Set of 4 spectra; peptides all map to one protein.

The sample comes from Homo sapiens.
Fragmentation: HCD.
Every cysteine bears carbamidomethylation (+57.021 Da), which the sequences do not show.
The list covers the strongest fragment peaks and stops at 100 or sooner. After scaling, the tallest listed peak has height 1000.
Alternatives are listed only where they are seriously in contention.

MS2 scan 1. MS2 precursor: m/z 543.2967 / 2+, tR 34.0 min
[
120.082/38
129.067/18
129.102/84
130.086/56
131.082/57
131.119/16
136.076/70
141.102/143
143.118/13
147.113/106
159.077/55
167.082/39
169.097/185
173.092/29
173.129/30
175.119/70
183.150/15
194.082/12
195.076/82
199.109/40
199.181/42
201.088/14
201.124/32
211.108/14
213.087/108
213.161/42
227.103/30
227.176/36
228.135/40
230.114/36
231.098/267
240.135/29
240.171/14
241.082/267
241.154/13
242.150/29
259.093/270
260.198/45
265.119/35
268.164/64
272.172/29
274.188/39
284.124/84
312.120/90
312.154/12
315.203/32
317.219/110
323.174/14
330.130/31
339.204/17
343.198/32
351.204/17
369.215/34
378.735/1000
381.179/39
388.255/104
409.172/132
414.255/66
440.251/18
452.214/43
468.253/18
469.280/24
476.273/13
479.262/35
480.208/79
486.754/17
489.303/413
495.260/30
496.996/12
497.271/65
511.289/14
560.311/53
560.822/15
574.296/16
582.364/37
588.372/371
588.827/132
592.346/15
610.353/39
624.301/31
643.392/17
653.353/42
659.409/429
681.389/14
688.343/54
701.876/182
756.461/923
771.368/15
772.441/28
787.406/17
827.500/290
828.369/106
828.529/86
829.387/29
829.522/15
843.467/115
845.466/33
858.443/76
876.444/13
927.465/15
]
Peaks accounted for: 129.067 = int. AG, 129.102 = y1-H2O, 130.086 = y1-NH3, 141.102 = int. AP-CO, 147.113 = y1, 169.097 = int. AP, 173.092 = int. TA, 173.129 = int. VT-CO, 201.088 = int. EA, 201.124 = int. VT, 230.114 = int. TAG, 231.098 = a2, 240.135 = int. APA, 241.082 = b2-H2O, 242.150 = int. AGL, 259.093 = b2, 260.198 = y2, 268.164 = int. PAV, 312.120 = b3-H2O, 317.219 = y3, 330.130 = b3, 339.204 = int. APAV, 343.198 = int. AVTA, 369.215 = int. PAVT, 378.735 = y8^2, 388.255 = y4, 409.172 = b4-H2O, 414.255 = y9^2, 440.251 = int. PAVTA, 480.208 = b5-H2O, 489.303 = y5, 497.271 = int. PAVTAG, 588.372 = y6, 659.409 = y7, 756.461 = y8, 827.500 = y9
Possible sequences:
1. EEAPAVTAGLK | 0.99

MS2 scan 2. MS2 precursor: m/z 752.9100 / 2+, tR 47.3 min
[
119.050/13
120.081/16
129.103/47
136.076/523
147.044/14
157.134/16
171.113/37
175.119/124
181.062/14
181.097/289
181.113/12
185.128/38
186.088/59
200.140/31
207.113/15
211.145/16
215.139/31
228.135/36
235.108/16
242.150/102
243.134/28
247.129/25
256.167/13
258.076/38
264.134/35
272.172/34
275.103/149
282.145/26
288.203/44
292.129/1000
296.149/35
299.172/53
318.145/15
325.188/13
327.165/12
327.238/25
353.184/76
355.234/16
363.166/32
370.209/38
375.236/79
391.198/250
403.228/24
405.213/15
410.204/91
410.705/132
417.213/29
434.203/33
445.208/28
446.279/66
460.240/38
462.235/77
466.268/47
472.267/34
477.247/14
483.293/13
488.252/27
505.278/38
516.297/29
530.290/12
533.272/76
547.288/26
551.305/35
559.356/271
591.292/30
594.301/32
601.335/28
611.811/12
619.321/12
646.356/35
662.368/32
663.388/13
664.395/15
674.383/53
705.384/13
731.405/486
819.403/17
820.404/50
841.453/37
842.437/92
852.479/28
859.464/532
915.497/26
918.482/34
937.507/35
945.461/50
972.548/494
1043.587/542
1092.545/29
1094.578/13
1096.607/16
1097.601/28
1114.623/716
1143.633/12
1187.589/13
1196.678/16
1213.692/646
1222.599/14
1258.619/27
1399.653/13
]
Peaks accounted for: 136.076 = immonium Y, 157.134 = int. AL-CO, 171.113 = int. VA, 175.119 = y1, 185.128 = int. AL, 186.088 = int. QG, 200.140 = int. QV-CO, 228.135 = int. QV, 242.150 = int. LQ, 256.167 = int. AAL, 264.134 = a2, 275.103 = b2-NH3, 288.203 = y2, 292.129 = b2, 299.172 = int. QVA, 355.234 = int. VAAL, 370.209 = int. QVAA, 375.236 = y3, 391.198 = b3, 445.208 = b4-NH3, 462.235 = b4, 505.278 = a5, 533.272 = b5, 559.356 = y5, 646.356 = b6, 662.368 = y13-H2O^2, 674.383 = y6, 731.405 = y7, 841.453 = y8-H2O, 842.437 = y8-NH3, 859.464 = y8, 972.548 = y9, 1043.587 = y10, 1096.607 = y11-H2O, 1097.601 = y11-NH3, 1114.623 = y11, 1213.692 = y12
Possible sequences:
1. YQVAALQGDLASLR | 0.99

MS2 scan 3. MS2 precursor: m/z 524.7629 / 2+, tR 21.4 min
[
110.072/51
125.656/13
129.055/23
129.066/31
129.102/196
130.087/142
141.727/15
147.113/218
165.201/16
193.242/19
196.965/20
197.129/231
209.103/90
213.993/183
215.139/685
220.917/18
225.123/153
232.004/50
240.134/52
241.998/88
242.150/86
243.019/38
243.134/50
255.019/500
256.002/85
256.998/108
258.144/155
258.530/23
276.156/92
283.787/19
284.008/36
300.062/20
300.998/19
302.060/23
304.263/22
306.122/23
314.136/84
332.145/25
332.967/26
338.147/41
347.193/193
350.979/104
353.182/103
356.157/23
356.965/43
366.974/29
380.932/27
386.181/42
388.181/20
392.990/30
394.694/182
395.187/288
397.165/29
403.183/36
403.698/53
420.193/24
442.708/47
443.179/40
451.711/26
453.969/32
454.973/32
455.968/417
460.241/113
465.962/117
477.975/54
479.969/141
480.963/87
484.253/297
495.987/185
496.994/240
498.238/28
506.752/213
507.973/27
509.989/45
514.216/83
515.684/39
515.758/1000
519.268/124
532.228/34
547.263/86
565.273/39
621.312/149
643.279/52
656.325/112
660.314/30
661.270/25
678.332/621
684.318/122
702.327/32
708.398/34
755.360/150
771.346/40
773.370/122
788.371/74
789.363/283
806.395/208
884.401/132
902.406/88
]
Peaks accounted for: 110.072 = immonium H, 129.102 = y1-H2O, 130.087 = y1-NH3, 147.113 = y1, 209.103 = int. HA, 215.139 = a2, 225.123 = b2-H2O, 242.150 = int. LQ, 243.134 = b2, 258.144 = y2-H2O, 276.156 = y2, 332.145 = int. GHH, 338.147 = int. HAE, 347.193 = y3, 353.182 = b3-H2O, 394.694 = y7-H2O^2, 395.187 = y7-NH3^2, 403.183 = int. GHHA, 403.698 = y7^2, 442.708 = b8-H2O^2, 451.711 = b8^2, 460.241 = y8^2, 484.253 = y4, 515.758 = precursor-H2O^2, 547.263 = b5-H2O, 565.273 = b5, 621.312 = y5, 678.332 = y6, 684.318 = b6-H2O, 702.327 = b6, 755.360 = b7-H2O, 773.370 = b7, 789.363 = y7-NH3, 806.395 = y7, 884.401 = b8-H2O, 902.406 = b8
Possible sequences:
1. ELQGHHAEK | 0.99

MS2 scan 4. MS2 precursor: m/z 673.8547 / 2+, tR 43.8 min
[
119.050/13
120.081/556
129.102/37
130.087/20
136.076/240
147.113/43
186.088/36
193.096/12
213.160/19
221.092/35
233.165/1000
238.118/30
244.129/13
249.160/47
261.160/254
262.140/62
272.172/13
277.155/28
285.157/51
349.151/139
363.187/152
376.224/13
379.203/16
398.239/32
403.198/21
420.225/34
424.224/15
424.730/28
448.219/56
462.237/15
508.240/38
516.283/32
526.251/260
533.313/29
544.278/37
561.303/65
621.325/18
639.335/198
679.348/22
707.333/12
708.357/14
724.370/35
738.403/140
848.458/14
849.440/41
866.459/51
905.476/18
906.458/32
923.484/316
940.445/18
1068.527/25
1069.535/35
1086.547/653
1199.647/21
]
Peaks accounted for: 120.081 = immonium F, 129.102 = y1-H2O, 130.087 = y1-NH3, 136.076 = immonium Y, 147.113 = y1, 186.088 = int. GQ, 193.096 = int. YG-CO, 213.160 = int. VL, 221.092 = int. YG, 233.165 = a2, 244.129 = y2-H2O, 249.160 = int. IY-CO, 261.160 = b2, 262.140 = y2, 277.155 = int. IY, 285.157 = int. GQV, 349.151 = int. YGQ, 363.187 = y3, 376.224 = int. VLY, 398.239 = int. GQVL, 424.224 = b3, 424.730 = y7-H2O^2, 448.219 = int. YGQV, 462.237 = int. IYGQ, 508.240 = y4-H2O, 526.251 = y4, 621.325 = y5-H2O, 639.335 = y5, 738.403 = y6, 848.458 = y7-H2O, 849.440 = y7-NH3, 866.459 = y7, 905.476 = y8-H2O, 906.458 = y8-NH3, 923.484 = y8, 1086.547 = y9
Possible sequences:
1. FIYGQVLYTDK | 0.99

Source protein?
Tumor necrosis factor ligand superfamily member 13B (TNFSF13B, Q9Y275).

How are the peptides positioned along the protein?
YQVAALQGDLASLR (67-80), ELQGHHAEK (82-90), EEAPAVTAGLK (103-113), FIYGQVLYTDK (194-204).

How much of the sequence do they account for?
16%, that is 45 of 285 residues.